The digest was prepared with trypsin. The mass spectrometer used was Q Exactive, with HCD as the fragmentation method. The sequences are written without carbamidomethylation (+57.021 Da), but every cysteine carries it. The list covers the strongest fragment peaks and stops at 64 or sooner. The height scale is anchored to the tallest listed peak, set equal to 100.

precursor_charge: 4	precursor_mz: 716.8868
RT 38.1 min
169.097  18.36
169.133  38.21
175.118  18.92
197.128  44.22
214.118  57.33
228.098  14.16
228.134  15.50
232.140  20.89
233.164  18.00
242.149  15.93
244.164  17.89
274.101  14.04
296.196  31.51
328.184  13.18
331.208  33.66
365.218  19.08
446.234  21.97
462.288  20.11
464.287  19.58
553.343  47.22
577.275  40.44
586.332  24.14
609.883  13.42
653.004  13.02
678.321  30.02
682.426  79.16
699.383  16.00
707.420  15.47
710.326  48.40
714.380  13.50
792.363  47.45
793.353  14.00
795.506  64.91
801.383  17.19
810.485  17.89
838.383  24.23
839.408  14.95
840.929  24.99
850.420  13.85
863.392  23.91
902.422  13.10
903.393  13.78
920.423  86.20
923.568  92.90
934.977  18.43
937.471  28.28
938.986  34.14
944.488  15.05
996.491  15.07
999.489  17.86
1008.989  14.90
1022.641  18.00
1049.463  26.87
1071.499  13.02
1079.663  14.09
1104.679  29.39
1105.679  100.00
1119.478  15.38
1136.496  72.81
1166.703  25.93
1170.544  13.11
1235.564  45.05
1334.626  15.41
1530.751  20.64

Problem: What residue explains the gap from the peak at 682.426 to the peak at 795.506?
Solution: A residue mass of 113.084, that of leucine or isoleucine (L/I), matches the observed gap of 113.080.

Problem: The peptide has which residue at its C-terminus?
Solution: R = arginine.

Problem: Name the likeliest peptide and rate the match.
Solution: IIRDAILQVGSPAPVVVSEGANTMDVGR 0.99

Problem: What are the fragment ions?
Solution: 169.10 is internal PA; 169.13 is internal PV-CO; 175.12 is y1; 197.13 is internal PV; 228.13 is internal QV; 232.14 is y2; 242.15 is internal LQ; 274.10 is internal SEG; 296.20 is internal PVV; 331.21 is y3; 365.22 is internal PAPV; 446.23 is y4; 462.29 is b8++; 464.29 is internal PAPVV; 577.28 is y5; 678.32 is y6; 682.43 is b6; 792.36 is y7; 795.51 is b7; 903.39 is y9-NH3; 920.42 is y9; 923.57 is b8; 1022.64 is b9; 1049.46 is y10; 1079.66 is b10; 1119.48 is y11-NH3; 1136.50 is y11; 1235.56 is y12; 1334.63 is y13; 1530.75 is y15

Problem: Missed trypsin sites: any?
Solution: 1 (after R3).

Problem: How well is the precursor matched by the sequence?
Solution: Expected m/z 716.8879; deviation -1.6 ppm.

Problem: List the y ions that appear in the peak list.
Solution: y1, y2, y3, y4, y5, y6, y7, y9, y10, y11, y12, y13 and y15.